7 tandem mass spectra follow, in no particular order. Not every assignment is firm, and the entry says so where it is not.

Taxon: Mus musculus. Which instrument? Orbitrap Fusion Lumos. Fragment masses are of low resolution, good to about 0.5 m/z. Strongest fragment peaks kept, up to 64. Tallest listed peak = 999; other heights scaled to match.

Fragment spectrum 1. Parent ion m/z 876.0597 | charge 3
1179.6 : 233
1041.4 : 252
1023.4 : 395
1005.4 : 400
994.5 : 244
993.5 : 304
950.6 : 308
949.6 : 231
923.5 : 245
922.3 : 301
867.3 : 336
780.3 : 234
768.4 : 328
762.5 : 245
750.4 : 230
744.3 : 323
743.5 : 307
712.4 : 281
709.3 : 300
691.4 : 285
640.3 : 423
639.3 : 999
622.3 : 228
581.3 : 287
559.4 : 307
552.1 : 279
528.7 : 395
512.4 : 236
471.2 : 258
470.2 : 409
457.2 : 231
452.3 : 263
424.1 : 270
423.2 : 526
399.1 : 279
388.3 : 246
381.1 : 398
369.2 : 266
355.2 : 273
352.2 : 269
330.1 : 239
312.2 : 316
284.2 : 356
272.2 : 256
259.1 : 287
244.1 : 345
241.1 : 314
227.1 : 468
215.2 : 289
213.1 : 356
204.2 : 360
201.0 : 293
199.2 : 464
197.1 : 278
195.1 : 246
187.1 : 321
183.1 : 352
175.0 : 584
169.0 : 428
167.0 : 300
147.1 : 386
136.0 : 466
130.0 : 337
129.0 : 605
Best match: not identified

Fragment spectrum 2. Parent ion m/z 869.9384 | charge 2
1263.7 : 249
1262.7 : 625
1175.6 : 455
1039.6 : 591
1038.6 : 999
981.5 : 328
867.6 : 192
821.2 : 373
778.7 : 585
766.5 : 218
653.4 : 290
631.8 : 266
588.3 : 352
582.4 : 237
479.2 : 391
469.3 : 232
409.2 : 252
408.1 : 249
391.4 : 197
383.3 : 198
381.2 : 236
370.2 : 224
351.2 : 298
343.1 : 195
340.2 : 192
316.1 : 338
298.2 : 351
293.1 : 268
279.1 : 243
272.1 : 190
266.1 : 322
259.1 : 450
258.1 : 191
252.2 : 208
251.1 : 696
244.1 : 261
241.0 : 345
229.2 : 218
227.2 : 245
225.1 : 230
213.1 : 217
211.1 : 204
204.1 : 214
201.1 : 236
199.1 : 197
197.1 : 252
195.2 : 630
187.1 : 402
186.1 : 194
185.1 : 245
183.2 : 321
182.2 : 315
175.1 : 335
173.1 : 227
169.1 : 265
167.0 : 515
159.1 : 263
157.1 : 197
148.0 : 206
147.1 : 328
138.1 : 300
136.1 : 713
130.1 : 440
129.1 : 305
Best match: LS(+79.97)PVSHGNTIALFFR
Probability correct: 0.95
Labelled peaks: [(157.1, "y1-18"), (175.1, "y1"), (183.2, "b2-98"), (469.3, "y3"), (582.4, "y4"), (588.3, "y10(2+)"), (631.8, "y11(2+)"), (653.4, "y5"), (766.5, "y6"), (821.2, "p-98(2+)"), (867.6, "y7"), (981.5, "y8"), (1038.6, "y9"), (1039.6, "y9 isotope"), (1175.6, "y10"), (1262.7, "y11"), (1263.7, "y11 isotope")]

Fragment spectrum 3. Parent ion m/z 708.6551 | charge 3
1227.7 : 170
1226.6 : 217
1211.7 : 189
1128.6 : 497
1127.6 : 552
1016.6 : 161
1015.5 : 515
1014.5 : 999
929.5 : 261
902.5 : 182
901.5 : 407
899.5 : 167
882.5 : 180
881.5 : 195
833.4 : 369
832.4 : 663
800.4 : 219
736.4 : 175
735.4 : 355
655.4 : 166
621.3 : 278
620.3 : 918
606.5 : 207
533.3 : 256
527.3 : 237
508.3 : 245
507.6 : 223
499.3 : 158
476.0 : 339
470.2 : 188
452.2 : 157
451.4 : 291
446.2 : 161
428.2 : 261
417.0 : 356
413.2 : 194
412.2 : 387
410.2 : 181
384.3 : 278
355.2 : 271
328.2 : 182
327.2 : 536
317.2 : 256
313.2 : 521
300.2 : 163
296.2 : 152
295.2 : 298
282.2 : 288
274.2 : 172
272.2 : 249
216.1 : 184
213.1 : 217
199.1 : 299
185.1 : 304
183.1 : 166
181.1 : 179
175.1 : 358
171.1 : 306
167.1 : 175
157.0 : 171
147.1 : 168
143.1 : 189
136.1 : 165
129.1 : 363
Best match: ESGVDPSQVLLS(+79.97)PDSSEAAR
Probability correct: 0.99
Labelled peaks: [(157.0, "y1-18"), (175.1, "y1"), (199.1, "b2-18"), (274.2, "b3"), (300.2, "y3-17"), (317.2, "y3"), (355.2, "b4-18"), (417.0, "y8(2+)"), (428.2, "y4-18"), (446.2, "y4"), (451.4, "y9-98(2+)"), (470.2, "b5-18"), (533.3, "y5"), (620.3, "y6"), (621.3, "y6 isotope"), (735.4, "y7"), (736.4, "y7 isotope"), (800.4, "b8"), (832.4, "y8"), (833.4, "y8 isotope"), (881.5, "b9-18"), (899.5, "b9"), (901.5, "y9-98"), (902.5, "y9-98 isotope"), (1226.6, "y12-98"), (1227.7, "y12-98 isotope")]

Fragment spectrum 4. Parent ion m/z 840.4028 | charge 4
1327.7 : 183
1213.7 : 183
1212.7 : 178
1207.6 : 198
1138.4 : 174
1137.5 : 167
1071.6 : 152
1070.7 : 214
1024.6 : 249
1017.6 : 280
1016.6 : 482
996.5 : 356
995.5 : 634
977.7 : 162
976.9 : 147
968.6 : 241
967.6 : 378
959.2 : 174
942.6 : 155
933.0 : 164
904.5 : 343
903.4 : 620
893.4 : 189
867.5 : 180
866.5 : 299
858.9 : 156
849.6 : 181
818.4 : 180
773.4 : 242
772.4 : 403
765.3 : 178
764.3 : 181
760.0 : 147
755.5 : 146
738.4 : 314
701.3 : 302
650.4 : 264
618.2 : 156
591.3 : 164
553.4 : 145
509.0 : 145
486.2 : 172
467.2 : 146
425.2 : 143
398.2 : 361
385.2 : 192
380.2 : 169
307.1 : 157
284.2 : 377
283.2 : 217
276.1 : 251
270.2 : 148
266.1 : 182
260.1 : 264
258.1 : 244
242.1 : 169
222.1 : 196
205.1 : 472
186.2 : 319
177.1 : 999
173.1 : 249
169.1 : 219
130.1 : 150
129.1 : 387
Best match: GFQPSRPTAQQEPDGKPAS(+79.97)SPVIMASQTTHK
Probability correct: 0.45
Close rivals: GFQPSRPTAQQEPDGKPASS(+79.97)PVIMASQTTHK, probability 0.45; GFQPS(+79.97)RPTAQQEPDGKPASSPVIMASQTTHK, probability 0.05
Labelled peaks (top candidate): [(129.1, "y1-18"), (177.1, "a2"), (205.1, "b2"), (266.1, "y2-18"), (284.2, "y2"), (385.2, "y3"), (486.2, "y4"), (509.0, "y9(2+)"), (650.4, "y12(2+)"), (701.3, "y6"), (772.4, "y7"), (773.4, "y7 isotope"), (903.4, "y8"), (904.5, "y8 isotope"), (967.6, "y19-98(2+) or y18(2+)"), (1016.6, "y9"), (1017.6, "y9 isotope"), (1070.7, "b10"), (1071.6, "b10 isotope"), (1212.7, "y11"), (1327.7, "b12")]

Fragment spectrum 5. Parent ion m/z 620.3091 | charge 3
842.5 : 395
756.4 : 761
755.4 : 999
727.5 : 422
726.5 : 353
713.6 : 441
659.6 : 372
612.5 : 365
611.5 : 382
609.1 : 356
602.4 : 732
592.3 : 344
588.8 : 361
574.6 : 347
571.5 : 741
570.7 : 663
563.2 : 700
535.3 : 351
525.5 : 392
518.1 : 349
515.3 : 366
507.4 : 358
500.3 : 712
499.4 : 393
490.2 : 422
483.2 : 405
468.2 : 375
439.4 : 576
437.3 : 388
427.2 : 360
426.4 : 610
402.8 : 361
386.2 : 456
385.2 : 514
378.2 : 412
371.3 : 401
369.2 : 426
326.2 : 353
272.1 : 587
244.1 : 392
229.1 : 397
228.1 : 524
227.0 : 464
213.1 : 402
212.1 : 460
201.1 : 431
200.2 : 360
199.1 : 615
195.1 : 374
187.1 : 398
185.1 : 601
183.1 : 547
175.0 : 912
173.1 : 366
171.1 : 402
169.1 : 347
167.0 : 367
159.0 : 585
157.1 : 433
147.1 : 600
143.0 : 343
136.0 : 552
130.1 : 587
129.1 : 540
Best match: TPNIVTTVT(+79.97)PPGTPPMR
Probability correct: 0.90
Labelled peaks: [(171.1, "a2"), (175.0, "y1"), (199.1, "b2"), (385.2, "y3-18"), (500.3, "y4"), (727.5, "b7"), (755.4, "y7")]

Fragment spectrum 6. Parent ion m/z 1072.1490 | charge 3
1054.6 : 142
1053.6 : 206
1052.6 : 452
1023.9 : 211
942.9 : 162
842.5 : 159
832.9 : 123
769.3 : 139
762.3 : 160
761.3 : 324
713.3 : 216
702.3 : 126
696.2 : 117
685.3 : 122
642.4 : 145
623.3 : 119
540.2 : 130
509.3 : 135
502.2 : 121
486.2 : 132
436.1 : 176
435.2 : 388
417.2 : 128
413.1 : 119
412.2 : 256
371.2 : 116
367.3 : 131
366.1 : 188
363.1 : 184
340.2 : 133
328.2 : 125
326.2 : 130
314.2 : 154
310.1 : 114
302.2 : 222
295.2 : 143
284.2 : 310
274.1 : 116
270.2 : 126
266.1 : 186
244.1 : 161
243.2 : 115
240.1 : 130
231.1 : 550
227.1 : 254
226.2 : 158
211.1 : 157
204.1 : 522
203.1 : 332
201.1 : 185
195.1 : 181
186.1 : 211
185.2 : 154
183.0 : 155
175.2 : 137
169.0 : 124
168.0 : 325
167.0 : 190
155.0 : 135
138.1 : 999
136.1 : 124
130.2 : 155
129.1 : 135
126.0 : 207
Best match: no confident match

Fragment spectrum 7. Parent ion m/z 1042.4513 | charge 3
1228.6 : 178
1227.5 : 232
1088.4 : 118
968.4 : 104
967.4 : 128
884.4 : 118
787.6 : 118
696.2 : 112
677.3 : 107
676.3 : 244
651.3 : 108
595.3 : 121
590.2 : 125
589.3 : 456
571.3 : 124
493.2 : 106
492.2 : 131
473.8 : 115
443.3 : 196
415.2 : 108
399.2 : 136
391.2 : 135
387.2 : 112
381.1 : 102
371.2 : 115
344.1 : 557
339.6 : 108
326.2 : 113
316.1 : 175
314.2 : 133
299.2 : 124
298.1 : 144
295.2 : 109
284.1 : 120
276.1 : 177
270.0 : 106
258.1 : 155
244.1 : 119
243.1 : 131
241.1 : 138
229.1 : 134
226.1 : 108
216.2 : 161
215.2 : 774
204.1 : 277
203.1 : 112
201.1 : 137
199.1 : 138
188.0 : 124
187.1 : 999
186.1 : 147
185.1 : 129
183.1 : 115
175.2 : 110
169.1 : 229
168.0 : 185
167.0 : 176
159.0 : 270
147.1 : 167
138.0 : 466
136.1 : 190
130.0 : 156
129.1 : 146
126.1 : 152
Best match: unknown